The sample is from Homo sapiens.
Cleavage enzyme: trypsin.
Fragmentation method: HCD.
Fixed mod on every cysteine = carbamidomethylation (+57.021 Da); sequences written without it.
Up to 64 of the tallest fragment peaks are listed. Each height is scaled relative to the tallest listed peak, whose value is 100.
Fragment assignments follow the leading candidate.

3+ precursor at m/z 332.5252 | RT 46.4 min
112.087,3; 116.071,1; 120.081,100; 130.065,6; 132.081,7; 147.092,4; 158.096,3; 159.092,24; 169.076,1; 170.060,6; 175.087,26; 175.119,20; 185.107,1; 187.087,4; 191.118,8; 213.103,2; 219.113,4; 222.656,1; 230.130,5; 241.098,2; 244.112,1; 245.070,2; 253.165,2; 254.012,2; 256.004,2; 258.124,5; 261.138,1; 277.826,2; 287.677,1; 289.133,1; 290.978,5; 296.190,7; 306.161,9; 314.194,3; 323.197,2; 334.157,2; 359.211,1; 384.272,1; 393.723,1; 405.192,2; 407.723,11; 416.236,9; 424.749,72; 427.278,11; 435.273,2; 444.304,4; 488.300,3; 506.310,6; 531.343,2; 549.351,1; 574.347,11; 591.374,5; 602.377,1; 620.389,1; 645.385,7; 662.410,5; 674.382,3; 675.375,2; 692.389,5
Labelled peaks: y(1) 175.119; y(3) 444.304; y(3)++ 222.656; y(4) 591.374; y(4)++ 296.190; y(5) 662.410; y(6)++ 424.749; b(2) 334.157; b(3) 405.192; y(2)-NH3 314.194; y(3)-NH3 427.278; y(4)-NH3 574.347; y(4)-NH3++ 287.677; y(5)-NH3 645.385; y(5)-NH3++ 323.197; y(6)-NH3++ 416.236; a(2) 306.161; internal AF-CO 191.118; internal AF 219.113; internal WA-CO 230.130; internal WA 258.124; internal AFLR 488.300; imm. R-NH3 112.087; imm. F 120.081; imm. W 159.092
Call: FWAFLRR
Est. probability: 98%
Theoretical neutral mass: 994.5501 Da
Intensity explained: 73%
Cleavages seen: 5 of 6
Observed mass: 994.554 Da
Stretches of unproven order: L5-R6